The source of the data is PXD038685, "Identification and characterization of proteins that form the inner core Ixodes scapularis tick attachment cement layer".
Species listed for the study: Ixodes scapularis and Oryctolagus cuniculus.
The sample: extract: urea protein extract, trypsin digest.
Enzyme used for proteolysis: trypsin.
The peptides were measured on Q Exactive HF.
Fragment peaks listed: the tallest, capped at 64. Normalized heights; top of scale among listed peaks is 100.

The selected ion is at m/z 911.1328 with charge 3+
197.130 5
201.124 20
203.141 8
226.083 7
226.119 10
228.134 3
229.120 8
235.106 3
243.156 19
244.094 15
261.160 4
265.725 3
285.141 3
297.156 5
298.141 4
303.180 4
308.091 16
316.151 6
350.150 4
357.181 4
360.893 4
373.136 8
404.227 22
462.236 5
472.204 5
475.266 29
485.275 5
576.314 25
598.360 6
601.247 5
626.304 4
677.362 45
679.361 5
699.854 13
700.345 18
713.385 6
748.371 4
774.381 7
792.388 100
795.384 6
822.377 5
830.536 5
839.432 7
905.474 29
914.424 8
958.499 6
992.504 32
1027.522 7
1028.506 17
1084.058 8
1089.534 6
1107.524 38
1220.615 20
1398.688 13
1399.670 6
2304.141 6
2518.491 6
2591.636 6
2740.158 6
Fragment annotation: 792.39 (y7); 677.36 (y6); 1107.52 (y10); 992.50 (y9); 905.47 (y8); 475.27 (y4); 576.31 (y5); 404.23 (y3); 201.12 (a2); 1220.62 (y11); 244.09 (int(NE)); 1398.69 (b12); 699.85 (b12^2+); 914.42 (b8); 229.12 (b2); 373.14 (int(NEE)); 774.38 (y7-H2O); 226.08 (int(NE-H2O)); 316.15 (int(LDS)); 1089.53 (y10-H2O); 485.28 (int(LKNE)); 472.20 (b4); 601.25 (b5); 303.18 (y2); 298.14 (int(LDS-H2O)); 357.18 (int(LNE)); 228.13 (int(LN))
Best hit: DLNEELEALKNELLDSLDTTATQR (firm, 99%)
Modified residues: none
Calculated mass: 2730.3559 Da
Matched intensity: 68%
Backbone bonds with an ion: 15 of 23
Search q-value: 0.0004
Species: Ixodes scapularis